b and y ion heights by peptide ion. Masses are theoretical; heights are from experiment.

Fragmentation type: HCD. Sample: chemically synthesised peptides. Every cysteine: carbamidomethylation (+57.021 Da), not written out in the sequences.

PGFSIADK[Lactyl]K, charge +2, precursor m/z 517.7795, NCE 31
147.113 : 20 <y1>
155.081 : 100 <b2>
302.150 : 29 <b3>
323.692 : 1 <y5^2>
347.229 : 82 <y2>
367.208 : 1 <y6^2>
389.182 : 19 <b4>
440.742 : 1 <y7^2>
462.256 : 21 <y3>
502.266 : 6 <b5>
533.293 : 42 <y4>
573.303 : 5 <b6>
646.377 : 22 <y5>
688.330 : 16 <b7>
733.409 : 46 <y6>
880.477 : 32 <y7>
888.446 : 1 <b8>
937.499 : 64 <y8>

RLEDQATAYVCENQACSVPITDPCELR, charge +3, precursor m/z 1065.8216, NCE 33
175.119 : 18 <y1>
288.203 : 10 <y2>
514.262 : 8 <b4>
674.329 : 71 <y5>
789.356 : 8 <y6>
814.405 : 6 <b7>
839.878 : 9 <b14^2>
875.397 : 10 <b15^2>
885.442 : 21 <b8>
890.404 : 16 <y7>
1048.506 : 23 <b9>
1100.541 : 100 <y9>
1147.574 : 33 <b10>
1286.641 : 8 <y11>
1436.647 : 6 <b12>
1446.672 : 5 <y12>
1550.690 : 5 <b13>

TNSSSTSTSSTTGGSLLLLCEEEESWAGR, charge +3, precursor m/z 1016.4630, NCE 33
175.119 : 50 <y1>
216.098 : 100 <b2>
303.130 : 16 <b3>
303.178 : 23 <y3>
390.162 : 47 <b4>
1192.058 : 57 <y22^2>

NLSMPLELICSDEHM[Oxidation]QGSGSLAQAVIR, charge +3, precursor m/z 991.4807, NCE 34
175.119 : 46 <y1>
228.134 : 100 <b2>
288.203 : 12 <y2>
315.166 : 37 <b3>
387.271 : 7 <y3>
458.309 : 10 <y4>
586.367 : 6 <y5>
657.404 : 15 <y6>
735.878 : 5 <y14^2>
770.488 : 8 <y7>
857.520 : 6 <y8>
914.542 : 16 <y9>
1001.574 : 11 <y10>
1058.595 : 36 <y11>
1186.654 : 32 <y12>
1333.689 : 15 <y13>
1470.748 : 6 <y14>
1599.791 : 5 <y15>